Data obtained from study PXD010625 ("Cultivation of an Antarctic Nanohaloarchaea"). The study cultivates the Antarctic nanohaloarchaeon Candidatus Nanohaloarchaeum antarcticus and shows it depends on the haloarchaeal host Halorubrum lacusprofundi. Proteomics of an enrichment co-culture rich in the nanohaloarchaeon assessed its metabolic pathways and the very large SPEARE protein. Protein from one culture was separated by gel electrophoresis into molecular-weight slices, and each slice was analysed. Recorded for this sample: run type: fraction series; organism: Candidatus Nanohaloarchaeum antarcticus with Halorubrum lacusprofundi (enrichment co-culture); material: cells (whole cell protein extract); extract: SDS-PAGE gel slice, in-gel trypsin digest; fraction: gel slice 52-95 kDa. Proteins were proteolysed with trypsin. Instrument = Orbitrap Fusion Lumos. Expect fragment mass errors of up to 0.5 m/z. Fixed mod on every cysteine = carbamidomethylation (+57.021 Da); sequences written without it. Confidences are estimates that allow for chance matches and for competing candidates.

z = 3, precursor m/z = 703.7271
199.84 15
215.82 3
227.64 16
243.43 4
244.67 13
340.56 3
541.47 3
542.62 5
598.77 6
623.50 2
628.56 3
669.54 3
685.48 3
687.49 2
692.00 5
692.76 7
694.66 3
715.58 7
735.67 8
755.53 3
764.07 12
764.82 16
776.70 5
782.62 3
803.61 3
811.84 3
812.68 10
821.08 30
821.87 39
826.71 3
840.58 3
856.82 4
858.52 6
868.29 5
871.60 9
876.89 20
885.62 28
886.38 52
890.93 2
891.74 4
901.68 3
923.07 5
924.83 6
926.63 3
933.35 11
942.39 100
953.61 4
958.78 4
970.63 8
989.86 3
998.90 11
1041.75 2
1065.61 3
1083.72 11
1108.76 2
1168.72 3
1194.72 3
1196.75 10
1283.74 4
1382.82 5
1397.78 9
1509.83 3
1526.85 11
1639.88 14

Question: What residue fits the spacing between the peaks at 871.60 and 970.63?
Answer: They sit 99.03 apart, and that matches valine (V) (residue mass 99.07).

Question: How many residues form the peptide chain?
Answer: A total of 19 residues.

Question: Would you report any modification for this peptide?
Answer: None to report.

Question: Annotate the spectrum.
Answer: 715.58 = y7, 871.60 = y8 +R, 970.63 = y9 +V, 1083.72 = y10 +L, 542.62 = y10(2+), 1196.75 = y11 +L, 1382.82 = y12 +W, 692.00 = y12(2+), 735.67 = y13(2+) +S, 1526.85 = y14 +G, 764.07 = y14(2+), 821.08 = y15(2+) +N, 942.39 = y17(2+) +LE, 998.90 = y18(2+) +L, 953.61 = y9-NH3, 623.50 = b6-NH3, 876.89 = y16-H2O(2+) or y16-NH3(2+), 885.62 = y16(2+) or a8, 933.35 = y17-H2O(2+) or b17(2+)

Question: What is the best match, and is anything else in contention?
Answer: LLLENGSWLLVRPSGTEPK [99%]

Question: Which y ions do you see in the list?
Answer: y7, y8, y9, y10, y11, y12, y13, y14, y15, y17 and y18.

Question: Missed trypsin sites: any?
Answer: There are none.